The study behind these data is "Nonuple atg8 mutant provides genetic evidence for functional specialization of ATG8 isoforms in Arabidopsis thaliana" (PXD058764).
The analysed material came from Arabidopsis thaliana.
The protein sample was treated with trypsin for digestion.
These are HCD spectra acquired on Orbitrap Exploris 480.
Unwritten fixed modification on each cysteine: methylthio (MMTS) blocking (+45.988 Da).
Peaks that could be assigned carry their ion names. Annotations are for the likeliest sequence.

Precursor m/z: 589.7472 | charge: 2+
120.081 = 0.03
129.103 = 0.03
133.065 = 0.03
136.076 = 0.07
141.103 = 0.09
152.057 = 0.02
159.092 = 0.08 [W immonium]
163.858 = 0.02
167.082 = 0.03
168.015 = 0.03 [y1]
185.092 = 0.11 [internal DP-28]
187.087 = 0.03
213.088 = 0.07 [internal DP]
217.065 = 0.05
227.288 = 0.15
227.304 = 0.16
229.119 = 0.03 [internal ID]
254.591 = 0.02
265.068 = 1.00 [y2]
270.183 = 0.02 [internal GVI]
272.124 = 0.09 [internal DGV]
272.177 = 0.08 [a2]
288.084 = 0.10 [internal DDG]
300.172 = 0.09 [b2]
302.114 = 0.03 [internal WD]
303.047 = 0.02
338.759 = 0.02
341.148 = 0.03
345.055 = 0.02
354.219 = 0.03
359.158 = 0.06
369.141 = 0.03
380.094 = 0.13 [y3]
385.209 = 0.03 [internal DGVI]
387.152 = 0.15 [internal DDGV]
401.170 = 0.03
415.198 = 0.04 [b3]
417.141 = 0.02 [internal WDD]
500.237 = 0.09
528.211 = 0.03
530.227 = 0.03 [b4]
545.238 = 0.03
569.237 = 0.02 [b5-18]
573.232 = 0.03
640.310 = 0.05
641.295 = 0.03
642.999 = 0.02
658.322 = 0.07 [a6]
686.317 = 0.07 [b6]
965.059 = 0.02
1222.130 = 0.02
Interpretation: LWDDGVIDPC, almost certain
Modified residues: only the fixed ones; Molecular formula: C51H75N11O17S2; Calculated monoisotopic mass: 1177.4784 Da; Mass error: +1.2 ppm; Share of listed intensity explained: 64%; Backbone bonds with an ion: 7 of 9; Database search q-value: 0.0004; Precursor neutral mass: 1177.480 Da; Peptide ends: one end was not made by the enzyme; Order not fixed by the main ion series: L1-W2, G5-V6